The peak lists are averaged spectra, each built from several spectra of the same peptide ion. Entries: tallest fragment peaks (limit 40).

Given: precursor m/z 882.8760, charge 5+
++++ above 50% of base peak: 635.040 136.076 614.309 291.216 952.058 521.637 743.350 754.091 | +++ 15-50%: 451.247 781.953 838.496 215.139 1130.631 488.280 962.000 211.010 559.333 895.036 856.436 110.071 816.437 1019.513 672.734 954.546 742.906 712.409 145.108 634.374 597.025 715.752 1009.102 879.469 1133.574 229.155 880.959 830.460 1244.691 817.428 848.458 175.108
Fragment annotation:
- y1 +K[iTRAQ4plex], 291.216
- y2 +C[Carbamidomethyl], 451.247
- y3 +Y, 614.309
- y4 +E, 743.350
- y5 +L, 856.436
- y9++, 742.906
- y10++ +F, 816.437
- y12++ +YQ, 962.000
- y13++ +D, 1019.513
- y15++ +DL, 1133.574
- b6++, 488.280
- b10++, 781.953
- b10+++, 521.637
- b11++ +L, 838.496
- b11+++, 559.333
- b12++ +I, 895.036
- b12+++, 597.025
- b13++ +N, 952.058
- b13+++, 635.040
- b14+++ +L, 672.734
- b15+++ +E, 715.752
- b16++ +D, 1130.631
- b16+++, 754.091
- b18++ +LD, 1244.691
- precursor-NH3^5, 879.469
- imm Y, 136.076
- tag ion, 145.108
Best match: [iTRAQ4plex]-ANK[iTRAQ4plex]PFEISK[iTRAQ4plex]DLINLEDLDYQFK[iTRAQ4plex]NELLEYC[Carbamidomethyl]K[iTRAQ4plex]
Confidence: confident
Theoretical neutral mass: 4409.3438 Da | Residues whose order the peaks leave open: A1-E6, I7-D10, Y19-Q20, K22-L25

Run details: Taxonomy: Plasmodium falciparum. The fragmentation method was HCD.